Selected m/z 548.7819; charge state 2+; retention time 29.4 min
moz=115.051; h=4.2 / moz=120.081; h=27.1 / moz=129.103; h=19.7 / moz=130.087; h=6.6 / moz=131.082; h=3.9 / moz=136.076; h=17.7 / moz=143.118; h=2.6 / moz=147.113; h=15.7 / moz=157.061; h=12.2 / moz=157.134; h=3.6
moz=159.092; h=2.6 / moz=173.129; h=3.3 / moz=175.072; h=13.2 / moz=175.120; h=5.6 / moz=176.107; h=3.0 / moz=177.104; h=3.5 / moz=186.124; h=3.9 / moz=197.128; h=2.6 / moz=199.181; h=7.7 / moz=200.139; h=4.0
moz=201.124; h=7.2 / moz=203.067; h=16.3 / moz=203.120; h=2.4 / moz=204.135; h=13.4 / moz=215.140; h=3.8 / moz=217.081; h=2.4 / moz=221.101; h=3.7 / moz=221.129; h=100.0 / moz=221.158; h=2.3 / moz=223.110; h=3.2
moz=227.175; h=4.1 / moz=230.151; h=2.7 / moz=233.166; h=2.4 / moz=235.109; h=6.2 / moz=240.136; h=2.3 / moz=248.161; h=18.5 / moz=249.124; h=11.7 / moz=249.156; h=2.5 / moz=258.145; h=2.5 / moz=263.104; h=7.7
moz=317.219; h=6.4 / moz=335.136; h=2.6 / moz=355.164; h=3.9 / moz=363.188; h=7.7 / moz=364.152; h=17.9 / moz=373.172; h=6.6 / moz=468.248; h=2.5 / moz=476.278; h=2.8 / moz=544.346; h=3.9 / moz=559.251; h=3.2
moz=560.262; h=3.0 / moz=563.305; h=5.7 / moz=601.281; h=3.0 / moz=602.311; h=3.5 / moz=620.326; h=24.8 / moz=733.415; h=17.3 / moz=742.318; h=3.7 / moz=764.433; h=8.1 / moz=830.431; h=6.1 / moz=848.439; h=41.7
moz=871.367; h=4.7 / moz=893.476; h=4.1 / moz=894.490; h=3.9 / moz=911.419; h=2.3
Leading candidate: TFDLGSLDTK [confident, 99%]
Theoretical neutral mass: 1095.5448 Da
Precursor mass error: +4.0 ppm
Share of listed intensity explained: 65%
Bonds covered: 8 of 9
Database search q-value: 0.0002
Measured neutral mass: 1095.549 Da
Assigned peaks:
y1: 147.113
y2: 248.161
y3: 363.188
y4: 476.278
y5: 563.305
y6: 620.326
y7: 733.415
y8: 848.439
b2: 249.124
b3: 364.152
y1-18: 129.103
y1-17: 130.087
y2-18: 230.151
y6-18: 602.311
y8-18: 830.431
a2: 221.129
SL-28 internal: 173.129
SL internal: 201.124
DT internal: 217.081
FD-28 internal: 235.109
LGS-18 internal: 240.136
LGS internal: 258.145
FD internal: 263.104
DLGS internal: 373.172
imm F: 120.081

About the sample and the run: Recorded for this sample: organism: Plasmodium falciparum; strain: NF54; extract: streptavidin pull-down of biotinylated proteins; method: nanoLC-MS/MS Orbitrap Exploris 480 DDA positive mode. Proteins were proteolysed with trypsin. Fragmentation by HCD.